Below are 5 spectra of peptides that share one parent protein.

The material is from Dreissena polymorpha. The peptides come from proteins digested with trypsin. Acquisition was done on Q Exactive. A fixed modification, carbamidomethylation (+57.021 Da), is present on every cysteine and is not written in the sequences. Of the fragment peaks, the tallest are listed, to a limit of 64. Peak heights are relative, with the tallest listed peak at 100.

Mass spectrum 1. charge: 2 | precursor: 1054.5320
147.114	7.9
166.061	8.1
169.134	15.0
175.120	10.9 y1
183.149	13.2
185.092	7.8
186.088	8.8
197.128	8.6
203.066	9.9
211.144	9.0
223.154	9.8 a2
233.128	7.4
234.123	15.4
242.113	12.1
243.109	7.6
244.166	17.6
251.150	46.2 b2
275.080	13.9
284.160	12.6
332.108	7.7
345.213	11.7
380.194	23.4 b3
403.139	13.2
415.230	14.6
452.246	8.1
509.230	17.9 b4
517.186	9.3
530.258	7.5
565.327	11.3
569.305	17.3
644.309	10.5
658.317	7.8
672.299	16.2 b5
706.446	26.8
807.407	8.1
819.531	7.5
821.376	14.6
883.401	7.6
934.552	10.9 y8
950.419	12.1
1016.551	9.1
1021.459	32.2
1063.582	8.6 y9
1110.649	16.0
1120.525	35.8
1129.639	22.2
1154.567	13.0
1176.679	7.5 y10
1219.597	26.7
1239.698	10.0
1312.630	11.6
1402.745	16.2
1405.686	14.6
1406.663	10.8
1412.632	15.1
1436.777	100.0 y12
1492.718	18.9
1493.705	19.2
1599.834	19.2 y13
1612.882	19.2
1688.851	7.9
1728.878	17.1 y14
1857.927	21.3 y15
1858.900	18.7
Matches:
* LHEEYPYLEAEVIYAIR, probability 0.90
Likely interfering peptide: SDESPVSWVVAEYQDGNPK (2+, m/z 1053.98): y1 at 147.11, b2 at 203.07, y2 at 244.17, b3 at 332.11, y4 at 415.23, y5 at 530.26, y6 at 658.32, y7 at 821.38, y8 at 950.42, y9 at 1021.46, y10 at 1120.53, y11 at 1219.60

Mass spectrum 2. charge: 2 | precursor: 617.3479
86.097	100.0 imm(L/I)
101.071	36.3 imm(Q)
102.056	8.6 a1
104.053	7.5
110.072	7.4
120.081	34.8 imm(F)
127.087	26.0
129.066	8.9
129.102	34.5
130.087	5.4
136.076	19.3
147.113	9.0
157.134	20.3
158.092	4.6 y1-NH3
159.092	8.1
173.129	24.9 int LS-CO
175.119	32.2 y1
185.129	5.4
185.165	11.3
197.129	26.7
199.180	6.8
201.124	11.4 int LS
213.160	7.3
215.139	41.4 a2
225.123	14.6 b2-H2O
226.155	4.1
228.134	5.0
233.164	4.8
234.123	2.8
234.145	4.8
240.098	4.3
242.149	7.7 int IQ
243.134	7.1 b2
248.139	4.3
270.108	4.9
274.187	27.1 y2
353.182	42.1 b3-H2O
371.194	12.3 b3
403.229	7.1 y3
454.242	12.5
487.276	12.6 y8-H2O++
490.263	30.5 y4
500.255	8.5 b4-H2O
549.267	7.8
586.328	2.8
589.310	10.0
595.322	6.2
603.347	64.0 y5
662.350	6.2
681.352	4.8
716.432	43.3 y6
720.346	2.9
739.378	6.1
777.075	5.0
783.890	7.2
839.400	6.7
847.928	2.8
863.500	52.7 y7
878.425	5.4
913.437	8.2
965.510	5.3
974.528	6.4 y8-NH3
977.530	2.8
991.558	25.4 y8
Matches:
* EIQFILSEVR, probability 0.99

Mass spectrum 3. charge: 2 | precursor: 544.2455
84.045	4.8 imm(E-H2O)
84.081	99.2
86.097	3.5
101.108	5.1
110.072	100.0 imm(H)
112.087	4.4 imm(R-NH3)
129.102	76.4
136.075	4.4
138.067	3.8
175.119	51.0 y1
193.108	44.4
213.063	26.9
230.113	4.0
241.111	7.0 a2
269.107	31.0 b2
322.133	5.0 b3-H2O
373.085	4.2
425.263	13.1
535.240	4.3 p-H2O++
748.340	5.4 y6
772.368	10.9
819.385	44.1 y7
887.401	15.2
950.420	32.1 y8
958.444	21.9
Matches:
* HMAEETVDR, probability 0.99

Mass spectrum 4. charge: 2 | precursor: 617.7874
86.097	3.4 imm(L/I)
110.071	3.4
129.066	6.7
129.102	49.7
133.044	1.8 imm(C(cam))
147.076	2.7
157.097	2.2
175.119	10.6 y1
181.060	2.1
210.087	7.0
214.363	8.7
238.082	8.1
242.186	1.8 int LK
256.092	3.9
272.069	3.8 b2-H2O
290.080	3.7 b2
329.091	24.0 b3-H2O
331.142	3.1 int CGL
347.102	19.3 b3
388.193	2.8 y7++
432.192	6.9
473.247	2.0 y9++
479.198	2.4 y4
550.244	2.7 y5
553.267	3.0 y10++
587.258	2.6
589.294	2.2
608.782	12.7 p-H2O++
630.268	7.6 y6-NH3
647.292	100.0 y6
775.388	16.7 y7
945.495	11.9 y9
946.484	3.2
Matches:
* ECGLKPASGCR, probability 0.99

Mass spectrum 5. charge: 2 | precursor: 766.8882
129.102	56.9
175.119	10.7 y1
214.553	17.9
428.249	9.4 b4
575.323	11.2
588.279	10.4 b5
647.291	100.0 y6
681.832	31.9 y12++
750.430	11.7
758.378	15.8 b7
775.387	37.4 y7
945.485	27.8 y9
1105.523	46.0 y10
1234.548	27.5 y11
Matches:
* AVKECGLKPASGCR, probability 0.99

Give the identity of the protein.
Glycerol-3-phosphate dehydrogenase (DPMN_189351, A0A9D4DUQ8).

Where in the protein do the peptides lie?
EIQFILSEVR (371-380), HMAEETVDR (442-450), AVKECGLKPASGCR (451-464), ECGLKPASGCR (454-464), LHEEYPYLEAEVIYAIR (527-543).

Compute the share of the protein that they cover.
Of the 667 residues in the protein, the peptides cover 50, or 7%.